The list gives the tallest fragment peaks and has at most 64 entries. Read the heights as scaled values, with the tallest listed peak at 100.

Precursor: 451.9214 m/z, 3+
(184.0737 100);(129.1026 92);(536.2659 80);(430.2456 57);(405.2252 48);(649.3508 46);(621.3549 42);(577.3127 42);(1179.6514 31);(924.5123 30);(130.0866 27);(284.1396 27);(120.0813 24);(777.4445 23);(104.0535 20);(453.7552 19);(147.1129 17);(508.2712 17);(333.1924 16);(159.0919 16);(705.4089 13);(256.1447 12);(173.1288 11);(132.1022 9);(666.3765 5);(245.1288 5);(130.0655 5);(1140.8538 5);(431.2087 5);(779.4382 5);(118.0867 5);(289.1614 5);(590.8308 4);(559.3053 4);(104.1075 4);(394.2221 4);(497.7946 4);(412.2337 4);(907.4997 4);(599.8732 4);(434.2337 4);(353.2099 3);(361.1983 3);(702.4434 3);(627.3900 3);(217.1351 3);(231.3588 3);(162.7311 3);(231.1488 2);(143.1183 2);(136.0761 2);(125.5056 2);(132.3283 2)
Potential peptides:
  RTFMIKFPWK: 99%
Molecular formula: C67H100N16O12S
Calculated mass: 1352.7427 Da
Precursor error: -0.3 ppm
Matched intensity: 75%
Bonds covered: 7 of 9
Organism: Homo sapiens
Measured neutral mass: 1352.742 Da
What each peak is:
  147.1129 y1
  333.1924 y2
  430.2456 y3
  577.3127 y4
  289.1614 y4^2
  705.4089 y5
  353.2099 y5^2
  405.2252 b3
  536.2659 b4
  649.3508 b5
  777.4445 b6
  924.5123 b7
  129.1026 y1-H2O
  130.0866 y1-NH3
  412.2337 y3-H2O
  559.3053 y4-H2O
  453.7552 b7-H2O^2
  508.2712 a4
  621.3549 a5
  217.1351 int(FP-CO)
  245.1288 int(FP)
  256.1447 int(PW-CO)
  284.1396 int(PW)
  431.2087 int(FPW)
  104.0535 immonium M
  120.0813 immonium F
  159.0919 immonium W

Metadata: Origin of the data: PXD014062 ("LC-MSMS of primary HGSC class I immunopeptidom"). Origin (species): Homo sapiens. The sample: material: ovarian tumor tissue; clinical group: high-grade serous ovarian carcinoma; extract: MHC class I immunoprecipitated peptides (W6/32). No protease was used to prepare these peptides. Acquisition was done on Q Exactive HF.